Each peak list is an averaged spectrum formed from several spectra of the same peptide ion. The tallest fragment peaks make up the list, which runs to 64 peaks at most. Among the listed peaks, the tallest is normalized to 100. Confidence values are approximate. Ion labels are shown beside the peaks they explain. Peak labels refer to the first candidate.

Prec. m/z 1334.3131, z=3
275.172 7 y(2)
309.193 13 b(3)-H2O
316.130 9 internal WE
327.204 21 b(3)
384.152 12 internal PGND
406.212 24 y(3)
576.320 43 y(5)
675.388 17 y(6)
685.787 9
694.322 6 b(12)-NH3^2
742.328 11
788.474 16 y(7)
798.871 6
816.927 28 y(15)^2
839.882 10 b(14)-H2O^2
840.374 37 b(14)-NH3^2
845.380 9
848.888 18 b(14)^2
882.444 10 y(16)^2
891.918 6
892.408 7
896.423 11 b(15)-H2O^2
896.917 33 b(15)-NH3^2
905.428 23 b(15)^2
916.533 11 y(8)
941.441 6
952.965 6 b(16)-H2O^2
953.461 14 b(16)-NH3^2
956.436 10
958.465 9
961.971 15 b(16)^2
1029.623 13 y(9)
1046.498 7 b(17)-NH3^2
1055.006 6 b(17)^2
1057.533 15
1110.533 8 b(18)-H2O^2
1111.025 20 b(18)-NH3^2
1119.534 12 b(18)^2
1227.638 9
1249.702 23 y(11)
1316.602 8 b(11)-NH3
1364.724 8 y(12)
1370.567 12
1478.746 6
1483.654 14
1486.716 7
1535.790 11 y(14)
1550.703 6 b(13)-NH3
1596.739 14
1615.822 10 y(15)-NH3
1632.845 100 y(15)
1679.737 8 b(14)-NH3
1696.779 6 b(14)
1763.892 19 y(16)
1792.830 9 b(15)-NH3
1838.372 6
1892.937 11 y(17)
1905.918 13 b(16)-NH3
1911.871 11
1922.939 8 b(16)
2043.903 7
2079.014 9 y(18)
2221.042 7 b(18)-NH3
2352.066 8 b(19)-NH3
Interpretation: QVVPDYEHLHDAYELLWEMPGNDGYLQLVGIMQK - very strong
Elemental formula: C182H270N44O54S2
Theoretical neutral mass: 3999.9175 Da
Explained intensity: 80%
Protein: Ribonucleoside-diphosphate reductase 1 subunit alpha (nrdA, P00452)
Organism: Escherichia coli
Order not fixed by the main ion series: Q1-V3, P4-E14, G21-N22, G24-Y25, G30-I31, Q33-K34

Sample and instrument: The sample analysed here came from Escherichia coli. The spectra were recorded with HCD fragmentation.